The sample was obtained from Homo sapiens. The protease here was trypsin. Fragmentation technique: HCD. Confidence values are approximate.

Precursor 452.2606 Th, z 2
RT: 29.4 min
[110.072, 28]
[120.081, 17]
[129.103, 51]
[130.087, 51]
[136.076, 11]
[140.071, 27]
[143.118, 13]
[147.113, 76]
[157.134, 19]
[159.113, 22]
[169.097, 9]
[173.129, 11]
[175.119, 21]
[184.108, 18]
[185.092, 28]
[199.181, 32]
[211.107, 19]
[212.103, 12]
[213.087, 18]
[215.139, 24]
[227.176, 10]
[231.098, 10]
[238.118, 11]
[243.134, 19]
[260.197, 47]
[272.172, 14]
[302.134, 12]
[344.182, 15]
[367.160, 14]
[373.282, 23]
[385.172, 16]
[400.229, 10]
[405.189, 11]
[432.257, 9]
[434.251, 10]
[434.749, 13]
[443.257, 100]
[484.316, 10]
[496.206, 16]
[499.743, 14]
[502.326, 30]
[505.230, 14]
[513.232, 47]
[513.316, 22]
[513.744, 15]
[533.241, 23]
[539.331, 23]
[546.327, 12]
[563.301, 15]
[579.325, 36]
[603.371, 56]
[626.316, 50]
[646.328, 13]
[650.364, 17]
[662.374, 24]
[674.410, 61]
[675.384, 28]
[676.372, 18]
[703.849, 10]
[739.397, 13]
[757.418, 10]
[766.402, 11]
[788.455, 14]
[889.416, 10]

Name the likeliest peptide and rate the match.
#1 QTATQ[Deamidated]LLK: very strong

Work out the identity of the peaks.
443.257: parent-18^2; 147.113: y1; 674.410: y6; 603.371: y5; 130.087: y1-17; 129.103: y1-18; 626.316: b6-18; 260.197: y2; 513.232: b5-18; 199.181: internal LL-28; 502.326: y4; 215.139: internal Q[Deamidated]L-28; 373.282: y3; 243.134: internal Q[Deamidated]L; 213.087: b2-17; 385.172: b4-17; 344.182: internal TQ[Deamidated]L; 739.397: b7-18; 212.103: b2-18; 302.134: internal ATQ[Deamidated]; 231.098: internal TQ[Deamidated]; 757.418: b7; 227.176: internal LL; 484.316: y4-18

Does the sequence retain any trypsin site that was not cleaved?
None were missed.

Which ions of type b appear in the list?
b7.

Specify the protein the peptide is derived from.
Large ribosomal subunit protein eL8 (RPL7A, P62424), residues 90 to 97.